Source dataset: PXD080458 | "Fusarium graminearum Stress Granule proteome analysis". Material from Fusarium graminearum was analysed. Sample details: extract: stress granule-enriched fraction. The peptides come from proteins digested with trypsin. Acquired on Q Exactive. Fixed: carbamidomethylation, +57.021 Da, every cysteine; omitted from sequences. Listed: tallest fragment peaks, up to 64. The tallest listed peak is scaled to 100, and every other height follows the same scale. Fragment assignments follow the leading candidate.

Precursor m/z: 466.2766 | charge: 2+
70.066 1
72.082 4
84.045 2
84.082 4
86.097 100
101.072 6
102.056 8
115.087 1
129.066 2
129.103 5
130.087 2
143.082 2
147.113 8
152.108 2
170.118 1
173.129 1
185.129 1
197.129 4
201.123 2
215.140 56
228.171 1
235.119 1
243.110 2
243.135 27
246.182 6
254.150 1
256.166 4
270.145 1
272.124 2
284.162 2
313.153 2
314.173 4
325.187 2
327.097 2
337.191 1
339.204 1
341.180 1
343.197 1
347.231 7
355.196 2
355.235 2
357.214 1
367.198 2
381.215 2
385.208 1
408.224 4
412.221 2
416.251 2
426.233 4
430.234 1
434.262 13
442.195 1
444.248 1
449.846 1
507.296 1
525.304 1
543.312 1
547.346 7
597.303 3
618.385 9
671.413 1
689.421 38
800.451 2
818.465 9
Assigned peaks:
* 72.082 = V immonium
* 84.045 = E-H2O immonium
* 84.082 = K-NH3 immonium
* 86.097 = L/I immonium
* 102.056 = E immonium
* 115.087 = internal AA-CO
* 129.103 = y1-H2O
* 130.087 = y1-NH3
* 143.082 = internal AA
* 147.113 = y1
* 173.129 = internal LS-CO
* 185.129 = internal AL
* 201.123 = internal LS
* 215.140 = a2
* 228.171 = y2-H2O
* 243.135 = b2
* 246.182 = y2
* 256.166 = internal AAL
* 272.124 = internal EAA
* 314.173 = b3
* 343.197 = internal AALS
* 347.231 = y3
* 357.214 = a4
* 367.198 = b4-H2O
* 385.208 = b4
* 416.251 = y4-H2O
* 434.262 = y4
* 547.346 = y5
* 618.385 = y6
* 671.413 = y7-H2O
* 689.421 = y7
* 800.451 = y8-H2O
* 818.465 = y8
Sequence: LEAALSTVK (high)
Chemical formula: C41H74N10O14 | Calculated mass: 930.5386 Da | Intensity explained: 85% | Bond coverage: 8 of 8 | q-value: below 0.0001 | Measured neutral mass: 930.539 Da | Stretches of unproven order: none